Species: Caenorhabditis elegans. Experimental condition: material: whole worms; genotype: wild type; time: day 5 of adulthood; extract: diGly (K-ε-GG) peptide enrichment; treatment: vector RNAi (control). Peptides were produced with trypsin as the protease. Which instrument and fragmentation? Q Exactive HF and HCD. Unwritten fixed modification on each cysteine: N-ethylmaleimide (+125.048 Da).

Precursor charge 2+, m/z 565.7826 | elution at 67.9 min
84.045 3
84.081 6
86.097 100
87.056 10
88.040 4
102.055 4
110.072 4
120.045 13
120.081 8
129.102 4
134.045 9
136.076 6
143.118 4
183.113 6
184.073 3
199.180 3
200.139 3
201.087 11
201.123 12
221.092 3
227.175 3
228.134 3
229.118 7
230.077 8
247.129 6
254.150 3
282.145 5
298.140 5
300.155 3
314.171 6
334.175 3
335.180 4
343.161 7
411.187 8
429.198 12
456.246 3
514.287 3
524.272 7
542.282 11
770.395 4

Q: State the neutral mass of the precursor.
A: The m/z less the proton mass (1.00728), all multiplied by 2, is 1129.551 Da.

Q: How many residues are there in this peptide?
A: Number of residues: 10.

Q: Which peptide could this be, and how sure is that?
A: EVAEIIDNLD
How sure: 0.99
Also possible: none

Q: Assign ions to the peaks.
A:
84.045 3 immonium E-H2O
84.081 6 unknown
86.097 100 immonium L/I
87.056 10 immonium N
88.040 4 immonium D
102.055 4 a1
110.072 4 unknown
120.045 13 unknown
120.081 8 unknown
129.102 4 unknown
134.045 9 y1
136.076 6 unknown
143.118 4 unknown
183.113 6 unknown
184.073 3 unknown
199.180 3 int(II-CO)
200.139 3 int(NL-CO)
201.087 11 int(AE)
201.123 12 a2
221.092 3 unknown
227.175 3 int(II)
228.134 3 int(NL)
229.118 7 b2
230.077 8 int(DN)
247.129 6 y2
254.150 3 unknown
282.145 5 b3-H2O
298.140 5 unknown
300.155 3 b3
314.171 6 int(AEI)
334.175 3 unknown
335.180 4 unknown
343.161 7 y3-H2O
411.187 8 b4-H2O
429.198 12 b4
456.246 3 int(IIDN)
514.287 3 a5
524.272 7 b5-H2O
542.282 11 b5
770.395 4 b7

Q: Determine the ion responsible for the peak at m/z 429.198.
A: For m/z 429.198, the assignment is b4: the first 4 residues (EVAE), charge 1+.

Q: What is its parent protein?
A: Calponin-homology (CH) domain-containing protein (fln-1, U4PBJ9), residues 1431 to 1440.